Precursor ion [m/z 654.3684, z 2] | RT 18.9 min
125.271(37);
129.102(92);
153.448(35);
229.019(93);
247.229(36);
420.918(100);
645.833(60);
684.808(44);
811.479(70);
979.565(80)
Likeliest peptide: KEAPAPPKAEAKA
How sure: low, 60%
Assignments:
- y8+, 811.48
- y10+, 979.57

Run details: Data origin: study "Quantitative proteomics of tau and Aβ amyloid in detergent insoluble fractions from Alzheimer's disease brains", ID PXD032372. The sample is from Homo sapiens. Cleaved with Lys-N. These are HCD spectra acquired on Orbitrap Eclipse.